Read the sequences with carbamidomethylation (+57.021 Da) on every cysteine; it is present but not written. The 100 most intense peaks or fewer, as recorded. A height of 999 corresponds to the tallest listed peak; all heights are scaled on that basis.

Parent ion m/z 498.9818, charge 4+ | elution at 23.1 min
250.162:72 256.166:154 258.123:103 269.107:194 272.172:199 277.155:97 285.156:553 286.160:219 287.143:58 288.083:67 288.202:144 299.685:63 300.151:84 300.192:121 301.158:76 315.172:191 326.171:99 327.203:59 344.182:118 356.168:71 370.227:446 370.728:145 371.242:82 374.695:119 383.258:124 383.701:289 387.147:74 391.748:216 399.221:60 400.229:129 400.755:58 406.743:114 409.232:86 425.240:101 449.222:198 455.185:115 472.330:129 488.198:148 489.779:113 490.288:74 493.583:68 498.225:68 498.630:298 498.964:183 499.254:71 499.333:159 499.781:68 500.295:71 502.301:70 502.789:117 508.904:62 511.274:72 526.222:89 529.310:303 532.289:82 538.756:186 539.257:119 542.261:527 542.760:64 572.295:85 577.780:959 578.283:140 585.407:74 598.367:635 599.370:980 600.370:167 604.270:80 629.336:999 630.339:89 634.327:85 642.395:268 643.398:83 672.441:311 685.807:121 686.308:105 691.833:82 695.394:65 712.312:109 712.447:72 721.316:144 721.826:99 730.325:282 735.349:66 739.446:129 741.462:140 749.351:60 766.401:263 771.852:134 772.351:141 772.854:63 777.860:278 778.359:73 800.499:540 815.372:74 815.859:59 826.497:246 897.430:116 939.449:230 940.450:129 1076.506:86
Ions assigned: y2 +PR 272.172; y3 +H 409.232; y4 +Y 572.295; y5 +Y 735.349; y7 +GF 939.449; y8 +H 1076.506; y8++ 538.756; y9++ +M 604.270; y10++ +Y 685.807; y12++ +TA 771.852; y13++ +S 815.372; b2 +YL 277.155; y8++ 13C 539.257; y10++ 13C 686.308; y12++ 13C 772.351; y12++ 13C2 772.854; y7 13C 940.450
Suggested sequence: YLSSTAYMHGFYYHPR
Reliability: high
Formula: C94H125N23O24S
Mass error: -0.4 ppm
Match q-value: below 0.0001
Measured neutral mass: 1991.898 Da
Order not shown by the fragments: Y1-L2, T5-A6, G10-F11, P15-R16
Likely interfering peptide: VVQSLAILR (2+, m/z 499.82): y2 288.202; b3 327.203; y5 585.407; y6 672.441; y7 800.499

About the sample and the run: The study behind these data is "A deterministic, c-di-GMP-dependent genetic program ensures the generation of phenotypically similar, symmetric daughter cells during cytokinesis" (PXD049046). Organism of origin: Myxococcus xanthus. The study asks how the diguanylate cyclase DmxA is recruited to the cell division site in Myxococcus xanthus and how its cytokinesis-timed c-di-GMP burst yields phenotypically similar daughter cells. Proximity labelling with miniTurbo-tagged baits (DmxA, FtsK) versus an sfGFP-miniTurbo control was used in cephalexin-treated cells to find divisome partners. Experimental condition: material: cells; treatment: biotin 100 µM and cephalexin 35 µg/ml; time: 4 h; medium: 1% CTT liquid medium; extract: streptavidin enrichment of biotinylated proteins, on-bead tryptic digest. Digestion was done with trypsin. Setup: Orbitrap Exploris 480, HCD.